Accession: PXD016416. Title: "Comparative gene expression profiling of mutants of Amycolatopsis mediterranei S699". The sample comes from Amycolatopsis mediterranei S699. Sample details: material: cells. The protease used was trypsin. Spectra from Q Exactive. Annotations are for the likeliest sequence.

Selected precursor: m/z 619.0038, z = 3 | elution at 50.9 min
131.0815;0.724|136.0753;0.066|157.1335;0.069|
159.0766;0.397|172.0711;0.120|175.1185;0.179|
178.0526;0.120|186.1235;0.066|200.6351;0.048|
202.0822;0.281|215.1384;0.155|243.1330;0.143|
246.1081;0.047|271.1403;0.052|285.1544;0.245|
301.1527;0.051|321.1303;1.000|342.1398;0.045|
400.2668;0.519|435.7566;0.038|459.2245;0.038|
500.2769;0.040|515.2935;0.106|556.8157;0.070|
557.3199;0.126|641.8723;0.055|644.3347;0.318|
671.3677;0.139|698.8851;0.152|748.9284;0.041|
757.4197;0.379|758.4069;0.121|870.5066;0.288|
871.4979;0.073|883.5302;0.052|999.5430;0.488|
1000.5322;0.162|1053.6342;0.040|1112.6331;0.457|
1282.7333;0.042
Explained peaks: y1 175.1185; y3 400.2668; y3++ 200.6351; y4 515.2935; y5 644.3347; y6 757.4197; y7 870.5066; y7++ 435.7566; y8 999.5430; y8++ 500.2769; y9 1112.6331; y9++ 556.8157; y11 1282.7333; y11++ 641.8723; y12++ 698.8851; b2 159.0766; b3 246.1081; b5 459.2245; b4-H2O 342.1398; a2 131.0815; internal NG 172.0711; internal SN 202.0822; internal IE-CO 215.1384; internal IE 243.1330; internal VNG 271.1403; internal NGI 285.1544; internal SNV 301.1527
Proposed sequence: SASNVNGIIELLEDPKR (prob. 99%)
Modifications: none; Elemental formula: C79H135N23O28; Calculated mass: 1853.9847 Da; Error: +2.6 ppm; Intensity explained: 73%; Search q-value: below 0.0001; Protein's organism: Amycolatopsis mediterranei; Order taken from the database: S1-A2, N4-V5, G7-I8, P15-K16